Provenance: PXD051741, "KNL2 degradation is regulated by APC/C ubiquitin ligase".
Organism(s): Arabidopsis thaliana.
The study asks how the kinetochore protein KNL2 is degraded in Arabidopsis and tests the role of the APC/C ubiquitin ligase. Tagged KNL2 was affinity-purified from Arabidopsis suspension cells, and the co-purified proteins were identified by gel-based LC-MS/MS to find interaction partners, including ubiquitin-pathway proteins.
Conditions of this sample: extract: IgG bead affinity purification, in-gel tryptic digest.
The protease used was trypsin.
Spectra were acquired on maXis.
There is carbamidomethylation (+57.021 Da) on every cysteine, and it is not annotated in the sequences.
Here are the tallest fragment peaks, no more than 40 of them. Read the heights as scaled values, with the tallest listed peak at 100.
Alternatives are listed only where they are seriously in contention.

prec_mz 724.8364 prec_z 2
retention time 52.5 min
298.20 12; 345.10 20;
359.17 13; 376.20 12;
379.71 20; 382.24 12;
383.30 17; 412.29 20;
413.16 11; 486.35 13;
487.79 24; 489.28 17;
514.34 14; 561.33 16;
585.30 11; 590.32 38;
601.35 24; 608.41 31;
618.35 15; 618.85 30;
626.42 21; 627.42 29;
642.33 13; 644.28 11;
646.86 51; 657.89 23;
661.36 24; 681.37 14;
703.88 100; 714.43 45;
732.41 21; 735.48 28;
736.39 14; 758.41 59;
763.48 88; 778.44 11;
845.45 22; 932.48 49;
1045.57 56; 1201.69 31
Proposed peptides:
* GSADEFSIGGPGGVAGA	60%
Annotation: {"585.30": "y8", "642.33": "y9"}